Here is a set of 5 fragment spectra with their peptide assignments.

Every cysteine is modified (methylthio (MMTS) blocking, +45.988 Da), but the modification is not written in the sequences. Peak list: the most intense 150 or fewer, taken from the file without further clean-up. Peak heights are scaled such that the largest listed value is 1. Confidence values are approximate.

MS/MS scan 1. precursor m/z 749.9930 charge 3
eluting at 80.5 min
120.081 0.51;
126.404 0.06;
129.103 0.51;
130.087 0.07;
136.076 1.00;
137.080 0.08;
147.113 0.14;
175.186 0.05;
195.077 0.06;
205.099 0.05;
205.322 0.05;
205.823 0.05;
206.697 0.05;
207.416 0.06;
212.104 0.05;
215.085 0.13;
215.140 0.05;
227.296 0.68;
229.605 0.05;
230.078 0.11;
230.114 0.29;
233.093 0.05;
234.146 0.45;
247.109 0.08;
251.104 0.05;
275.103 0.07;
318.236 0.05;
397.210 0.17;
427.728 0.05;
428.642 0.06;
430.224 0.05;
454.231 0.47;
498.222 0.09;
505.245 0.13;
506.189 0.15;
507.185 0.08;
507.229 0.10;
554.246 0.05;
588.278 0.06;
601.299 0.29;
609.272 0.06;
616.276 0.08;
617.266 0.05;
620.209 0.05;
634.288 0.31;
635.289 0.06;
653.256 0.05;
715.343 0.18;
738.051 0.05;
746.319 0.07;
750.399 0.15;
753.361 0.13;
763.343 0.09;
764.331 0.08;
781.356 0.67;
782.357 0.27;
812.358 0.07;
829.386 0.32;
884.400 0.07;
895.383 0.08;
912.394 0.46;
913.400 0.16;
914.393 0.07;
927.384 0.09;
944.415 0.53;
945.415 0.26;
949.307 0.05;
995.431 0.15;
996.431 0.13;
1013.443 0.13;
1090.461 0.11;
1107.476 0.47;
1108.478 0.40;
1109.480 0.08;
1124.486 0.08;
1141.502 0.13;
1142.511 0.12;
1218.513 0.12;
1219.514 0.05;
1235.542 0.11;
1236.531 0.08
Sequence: KFNDEFMTQYDNNFGYSK
Estimated confidence: high
Molecular formula: C101H138N24O33S; Intensity explained: 82%; Stretches of unproven order: K1-D4
Explained peaks: 120.081 = imm. F; 129.103 = y1-H2O; 130.087 = y1-NH3; 136.076 = imm. Y; 137.080 = imm. Y 13C; 147.113 = y1; 205.099 = internal FG; 212.104 = internal TQ-H2O; 230.078 = internal ND; 230.114 = internal TQ; 233.093 = internal YS-H2O; 234.146 = y2; 251.104 = internal YS; 397.210 = y3; 454.231 = y4; 498.222 = b8-H2O++; 505.245 = b4; 506.189 = internal FNDE; 507.185 = internal YDNN; 507.229 = b8++; 554.246 = y9++; 601.299 = y5; 609.272 = y10-H2O++; 616.276 = b5-H2O; 634.288 = b5; 635.289 = b5 13C; 715.343 = y6; 753.361 = a6; 763.343 = b6-H2O; 764.331 = b6-NH3; 781.356 = b6; 782.357 = b6 13C; 812.358 = y7-NH3; 829.386 = y7; 884.400 = a7; 912.394 = b7; 913.400 = b7 13C; 927.384 = y8-NH3; 944.415 = y8; 945.415 = y8 13C; 995.431 = b8-H2O; 996.431 = b8-H2O 13C; 1013.443 = b8; 1090.461 = y9-NH3; 1107.476 = y9; 1108.478 = y9 13C; 1109.480 = y9 13C2; 1124.486 = precursor++; 1141.502 = b9; 1142.511 = b9 13C; 1218.513 = y10-NH3; 1219.514 = y10-NH3 13C; 1235.542 = y10

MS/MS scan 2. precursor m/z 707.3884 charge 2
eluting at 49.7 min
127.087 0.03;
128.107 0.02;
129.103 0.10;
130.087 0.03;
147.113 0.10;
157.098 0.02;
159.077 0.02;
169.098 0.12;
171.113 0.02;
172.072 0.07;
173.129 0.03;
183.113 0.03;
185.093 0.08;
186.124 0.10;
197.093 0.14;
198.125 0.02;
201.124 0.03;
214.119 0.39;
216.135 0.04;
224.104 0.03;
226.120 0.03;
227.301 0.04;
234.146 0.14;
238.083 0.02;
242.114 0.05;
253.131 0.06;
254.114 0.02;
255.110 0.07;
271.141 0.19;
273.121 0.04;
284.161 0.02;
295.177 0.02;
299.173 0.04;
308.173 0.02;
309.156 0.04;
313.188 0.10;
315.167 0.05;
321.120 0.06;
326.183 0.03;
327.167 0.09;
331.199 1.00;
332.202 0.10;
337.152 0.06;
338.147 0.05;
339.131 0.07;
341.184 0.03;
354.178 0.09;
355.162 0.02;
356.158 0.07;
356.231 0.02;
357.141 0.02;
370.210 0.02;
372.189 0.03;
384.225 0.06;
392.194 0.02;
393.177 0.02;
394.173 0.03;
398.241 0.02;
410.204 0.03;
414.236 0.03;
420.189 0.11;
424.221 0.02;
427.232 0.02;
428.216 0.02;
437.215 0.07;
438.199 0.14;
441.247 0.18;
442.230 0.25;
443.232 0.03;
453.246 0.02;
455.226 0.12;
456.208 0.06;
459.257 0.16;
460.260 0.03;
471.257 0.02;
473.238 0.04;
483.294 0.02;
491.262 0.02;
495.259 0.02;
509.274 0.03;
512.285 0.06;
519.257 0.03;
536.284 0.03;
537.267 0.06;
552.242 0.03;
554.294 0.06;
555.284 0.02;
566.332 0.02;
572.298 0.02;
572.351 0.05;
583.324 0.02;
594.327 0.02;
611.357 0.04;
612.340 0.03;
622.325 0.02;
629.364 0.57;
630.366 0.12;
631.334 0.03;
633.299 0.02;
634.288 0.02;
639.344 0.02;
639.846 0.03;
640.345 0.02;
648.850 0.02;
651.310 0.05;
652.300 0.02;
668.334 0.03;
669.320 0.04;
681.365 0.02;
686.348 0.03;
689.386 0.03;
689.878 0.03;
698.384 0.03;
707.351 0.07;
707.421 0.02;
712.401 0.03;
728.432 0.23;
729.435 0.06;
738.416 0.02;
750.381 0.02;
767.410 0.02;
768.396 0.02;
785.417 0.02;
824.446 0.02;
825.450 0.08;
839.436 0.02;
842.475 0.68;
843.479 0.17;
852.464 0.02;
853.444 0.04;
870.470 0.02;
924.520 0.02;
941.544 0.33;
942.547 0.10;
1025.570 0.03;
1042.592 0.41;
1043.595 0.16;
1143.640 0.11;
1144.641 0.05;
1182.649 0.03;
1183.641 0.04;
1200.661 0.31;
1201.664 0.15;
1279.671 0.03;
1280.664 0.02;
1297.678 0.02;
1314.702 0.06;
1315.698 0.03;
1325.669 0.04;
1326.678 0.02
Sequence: VNGTTVNVGIQPSK
Estimated confidence: high
Molecular formula: C60H104N18O21; Intensity explained: 77%; Stretches of unproven order: G9-I10
Explained peaks: 129.103 = y1-H2O; 130.087 = y1-NH3; 147.113 = y1; 157.098 = internal VG; 159.077 = internal GT; 171.113 = internal GI; 172.072 = internal NG; 173.129 = internal TV-CO; 183.113 = internal TV-H2O; 185.093 = internal PS; 186.124 = a2; 197.093 = b2-NH3; 198.125 = internal QP-CO; 201.124 = internal TV; 214.119 = b2; 216.135 = y2-H2O; 226.120 = internal QP; 234.146 = y2; 253.131 = b3-H2O; 254.114 = b3-NH3; 255.110 = internal NGT-H2O; 271.141 = b3; 273.121 = internal NGT; 299.173 = internal GIQ; 313.188 = y3-H2O; 315.167 = internal TVN; 331.199 = y3; 332.202 = y3 13C; 354.178 = b4-H2O; 355.162 = b4-NH3; 370.210 = internal VNVG; 372.189 = b4; 384.225 = internal NVGI; 398.241 = internal VGIQ; 414.236 = internal TVNV; 441.247 = y4-H2O; 442.230 = y4-NH3; 443.232 = y4-NH3 13C; 455.226 = b5-H2O; 456.208 = b5-NH3; 459.257 = y4; 460.260 = y4 13C; 473.238 = b5; 554.294 = b6-H2O; 555.284 = b6-NH3; 611.357 = y6-H2O; 612.340 = y6-NH3; 629.364 = y6; 630.366 = y6 13C; 648.850 = y13-H2O++; 668.334 = b7-H2O; 669.320 = b7-NH3; 686.348 = b7; 698.384 = precursor-H2O++; 728.432 = y7; 729.435 = y7 13C; 767.410 = b8-H2O; 768.396 = b8-NH3; 785.417 = b8; 825.450 = y8-NH3; 842.475 = y8; 843.479 = y8 13C; 924.520 = y9-NH3; 941.544 = y9; 942.547 = y9 13C; 1025.570 = y10-NH3; 1042.592 = y10; 1043.595 = y10 13C; 1143.640 = y11; 1144.641 = y11 13C; 1182.649 = y12-H2O; 1183.641 = y12-NH3; 1200.661 = y12; 1201.664 = y12 13C; 1297.678 = y13-NH3; 1314.702 = y13; 1315.698 = y13 13C

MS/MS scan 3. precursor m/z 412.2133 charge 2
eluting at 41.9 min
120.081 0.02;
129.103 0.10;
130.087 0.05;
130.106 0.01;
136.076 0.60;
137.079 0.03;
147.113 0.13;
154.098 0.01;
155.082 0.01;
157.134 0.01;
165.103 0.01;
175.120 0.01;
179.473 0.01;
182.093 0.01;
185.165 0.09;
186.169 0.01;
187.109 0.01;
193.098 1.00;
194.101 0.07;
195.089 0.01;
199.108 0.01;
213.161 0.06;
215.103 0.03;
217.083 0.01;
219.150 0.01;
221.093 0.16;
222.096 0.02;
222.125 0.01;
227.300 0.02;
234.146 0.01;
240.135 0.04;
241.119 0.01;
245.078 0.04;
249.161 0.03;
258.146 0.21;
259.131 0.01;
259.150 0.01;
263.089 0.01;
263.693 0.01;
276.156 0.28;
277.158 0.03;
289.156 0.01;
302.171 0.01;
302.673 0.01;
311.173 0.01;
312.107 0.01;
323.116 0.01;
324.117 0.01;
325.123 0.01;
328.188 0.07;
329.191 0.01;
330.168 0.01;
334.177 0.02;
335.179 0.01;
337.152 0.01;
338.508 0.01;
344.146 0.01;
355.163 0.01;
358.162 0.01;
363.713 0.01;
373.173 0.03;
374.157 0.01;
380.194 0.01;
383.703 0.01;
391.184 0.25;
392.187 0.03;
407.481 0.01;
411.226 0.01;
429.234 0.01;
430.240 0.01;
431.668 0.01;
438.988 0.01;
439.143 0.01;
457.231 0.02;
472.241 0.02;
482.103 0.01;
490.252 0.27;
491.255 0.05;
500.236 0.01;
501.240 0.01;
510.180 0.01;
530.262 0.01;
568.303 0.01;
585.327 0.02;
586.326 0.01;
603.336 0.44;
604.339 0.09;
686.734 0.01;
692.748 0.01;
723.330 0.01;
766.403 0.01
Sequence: GYLVDEK
Estimated confidence: high
Molecular formula: C37H58N8O13; Intensity explained: 94%; Stretches of unproven order: none
Explained peaks: 129.103 = y1-H2O; 130.087 = y1-NH3; 130.106 = y1-H2O 13C; 136.076 = imm. Y; 137.079 = imm. Y 13C; 147.113 = y1; 185.165 = internal LV-CO; 186.169 = internal LV-CO 13C; 187.109 = internal VD-CO; 193.098 = a2; 194.101 = a2 13C; 213.161 = internal LV; 215.103 = internal VD; 217.083 = internal DE-CO; 221.093 = b2; 222.096 = b2 13C; 245.078 = internal DE; 258.146 = y2-H2O; 259.131 = y2-NH3; 259.150 = y2-H2O 13C; 276.156 = y2; 277.158 = y2 13C; 302.171 = y5++; 302.673 = y5++ 13C; 328.188 = internal LVD; 329.191 = internal LVD 13C; 334.177 = b3; 335.179 = b3 13C; 344.146 = internal VDE; 373.173 = y3-H2O; 374.157 = y3-NH3; 383.703 = y6++; 391.184 = y3; 392.187 = y3 13C; 457.231 = internal LVDE; 472.241 = y4-H2O; 490.252 = y4; 491.255 = internal YLVD; 530.262 = b5-H2O; 585.327 = y5-H2O; 586.326 = y5-H2O 13C; 603.336 = y5; 604.339 = y5 13C; 766.403 = y6

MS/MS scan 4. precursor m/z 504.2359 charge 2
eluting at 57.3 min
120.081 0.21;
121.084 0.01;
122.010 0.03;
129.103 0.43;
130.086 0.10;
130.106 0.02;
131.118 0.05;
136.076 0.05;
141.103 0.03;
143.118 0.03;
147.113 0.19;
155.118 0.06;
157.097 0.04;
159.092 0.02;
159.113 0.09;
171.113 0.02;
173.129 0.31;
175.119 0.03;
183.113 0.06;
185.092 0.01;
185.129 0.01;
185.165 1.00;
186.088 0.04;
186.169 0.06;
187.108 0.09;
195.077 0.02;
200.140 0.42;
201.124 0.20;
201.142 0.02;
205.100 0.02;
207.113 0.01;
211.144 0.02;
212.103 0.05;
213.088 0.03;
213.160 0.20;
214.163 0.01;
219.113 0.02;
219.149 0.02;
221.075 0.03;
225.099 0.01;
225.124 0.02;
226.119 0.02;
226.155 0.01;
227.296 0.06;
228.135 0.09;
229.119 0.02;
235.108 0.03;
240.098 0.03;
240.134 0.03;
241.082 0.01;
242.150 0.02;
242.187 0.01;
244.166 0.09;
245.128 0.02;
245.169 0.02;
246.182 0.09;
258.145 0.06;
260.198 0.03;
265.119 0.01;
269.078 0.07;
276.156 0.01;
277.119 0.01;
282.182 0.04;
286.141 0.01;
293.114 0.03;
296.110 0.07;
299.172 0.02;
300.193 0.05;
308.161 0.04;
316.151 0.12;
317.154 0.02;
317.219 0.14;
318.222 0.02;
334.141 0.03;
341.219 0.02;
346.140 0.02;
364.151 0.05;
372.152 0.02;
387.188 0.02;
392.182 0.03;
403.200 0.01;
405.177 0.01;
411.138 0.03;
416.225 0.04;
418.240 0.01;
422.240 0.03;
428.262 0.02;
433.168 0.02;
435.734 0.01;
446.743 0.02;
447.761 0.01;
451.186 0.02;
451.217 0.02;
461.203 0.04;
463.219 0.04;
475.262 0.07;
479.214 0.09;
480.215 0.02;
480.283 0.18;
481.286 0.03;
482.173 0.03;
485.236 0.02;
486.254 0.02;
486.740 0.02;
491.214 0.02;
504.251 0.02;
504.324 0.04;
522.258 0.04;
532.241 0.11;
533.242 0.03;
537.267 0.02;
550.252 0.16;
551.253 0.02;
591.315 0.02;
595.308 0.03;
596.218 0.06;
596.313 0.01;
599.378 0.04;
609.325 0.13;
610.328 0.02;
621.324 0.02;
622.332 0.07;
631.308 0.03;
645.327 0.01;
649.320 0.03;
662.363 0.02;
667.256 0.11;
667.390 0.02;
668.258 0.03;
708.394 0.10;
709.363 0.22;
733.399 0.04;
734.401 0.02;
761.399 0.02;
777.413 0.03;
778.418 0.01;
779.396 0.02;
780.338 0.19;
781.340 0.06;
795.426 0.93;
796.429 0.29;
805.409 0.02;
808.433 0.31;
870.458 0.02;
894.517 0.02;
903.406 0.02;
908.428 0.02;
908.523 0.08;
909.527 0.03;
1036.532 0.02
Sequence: NILANADCK
Estimated confidence: fairly high
Molecular formula: C40H70N12O14S2; Intensity explained: 19%; Stretches of unproven order: N1-I2
Explained peaks: 129.103 = y1-H2O; 130.086 = y1-NH3; 130.106 = y1-H2O 13C; 147.113 = y1; 200.140 = a2; 201.142 = a2 13C; 228.135 = b2; 296.110 = y2; 341.219 = b3; 411.138 = y3; 482.173 = y4; 596.218 = y5; 667.256 = y6; 668.258 = y6 13C; 780.338 = y7; 781.340 = y7 13C

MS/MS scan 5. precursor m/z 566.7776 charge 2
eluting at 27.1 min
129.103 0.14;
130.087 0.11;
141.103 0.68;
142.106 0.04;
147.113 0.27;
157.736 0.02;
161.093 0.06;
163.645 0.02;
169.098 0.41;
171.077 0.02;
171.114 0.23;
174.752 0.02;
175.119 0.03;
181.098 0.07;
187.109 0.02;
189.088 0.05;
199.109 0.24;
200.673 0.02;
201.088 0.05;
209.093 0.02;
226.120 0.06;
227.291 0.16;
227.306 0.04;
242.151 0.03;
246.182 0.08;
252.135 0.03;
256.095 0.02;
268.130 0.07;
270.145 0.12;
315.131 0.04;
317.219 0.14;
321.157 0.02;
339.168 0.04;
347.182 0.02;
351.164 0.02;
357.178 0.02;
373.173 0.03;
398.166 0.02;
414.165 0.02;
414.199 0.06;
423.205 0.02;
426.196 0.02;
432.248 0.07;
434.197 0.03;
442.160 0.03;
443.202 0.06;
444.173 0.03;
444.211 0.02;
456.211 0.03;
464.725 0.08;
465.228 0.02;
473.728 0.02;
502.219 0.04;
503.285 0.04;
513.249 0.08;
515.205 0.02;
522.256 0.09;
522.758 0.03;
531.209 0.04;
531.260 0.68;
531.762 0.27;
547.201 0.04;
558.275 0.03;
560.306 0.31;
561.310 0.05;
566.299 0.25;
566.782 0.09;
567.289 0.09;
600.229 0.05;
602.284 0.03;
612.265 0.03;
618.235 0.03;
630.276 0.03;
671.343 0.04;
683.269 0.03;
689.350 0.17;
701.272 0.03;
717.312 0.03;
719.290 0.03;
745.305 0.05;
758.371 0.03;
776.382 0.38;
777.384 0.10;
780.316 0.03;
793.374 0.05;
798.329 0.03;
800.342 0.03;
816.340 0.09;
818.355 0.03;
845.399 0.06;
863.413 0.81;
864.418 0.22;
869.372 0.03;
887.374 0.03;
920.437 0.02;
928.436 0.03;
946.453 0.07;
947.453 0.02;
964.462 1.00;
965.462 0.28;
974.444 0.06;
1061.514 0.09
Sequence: APTSSEGADAVK
Estimated confidence: high
Molecular formula: C46H77N13O20; Intensity explained: 81%; Stretches of unproven order: none
Explained peaks: 129.103 = y1-H2O; 130.087 = y1-NH3; 141.103 = a2; 142.106 = a2 13C; 147.113 = y1; 161.093 = internal TS-CO; 169.098 = b2; 171.077 = internal TS-H2O; 171.114 = internal AV; 181.098 = internal PT-H2O; 189.088 = internal TS; 199.109 = internal PT; 242.151 = a3; 246.182 = y2; 252.135 = b3-H2O; 270.145 = b3; 315.131 = internal GADA; 317.219 = y3; 339.168 = b4-H2O; 357.178 = b4; 373.173 = internal PTSS; 423.205 = y9-H2O++; 426.196 = b5-H2O; 432.248 = y4; 444.211 = b5; 473.728 = y10-H2O++; 502.219 = internal PTSSE; 503.285 = y5; 522.256 = y11-H2O++; 522.758 = y11-H2O++ 13C; 531.260 = y11++; 531.762 = y11++ 13C; 560.306 = y6; 561.310 = y6 13C; 566.782 = precursor++; 567.289 = precursor++ 13C; 602.284 = a7; 612.265 = b7-H2O; 630.276 = b7; 671.343 = y7-H2O; 689.350 = y7; 758.371 = y8-H2O; 776.382 = y8; 777.384 = y8 13C; 798.329 = b9-H2O; 816.340 = b9; 845.399 = y9-H2O; 863.413 = y9; 864.418 = y9 13C; 869.372 = b10-H2O; 887.374 = b10; 946.453 = y10-H2O; 947.453 = y10-H2O 13C; 964.462 = y10; 965.462 = y10 13C; 1061.514 = y11

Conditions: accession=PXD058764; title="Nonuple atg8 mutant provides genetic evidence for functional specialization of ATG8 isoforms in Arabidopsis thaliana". Sample organism: Arabidopsis thaliana. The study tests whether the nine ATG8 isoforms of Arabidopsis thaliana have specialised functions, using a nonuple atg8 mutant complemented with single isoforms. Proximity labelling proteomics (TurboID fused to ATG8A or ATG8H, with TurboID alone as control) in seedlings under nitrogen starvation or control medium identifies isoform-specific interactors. Cleavage enzyme: trypsin. Peptides were fragmented with HCD and the spectra were recorded on Orbitrap Exploris 480.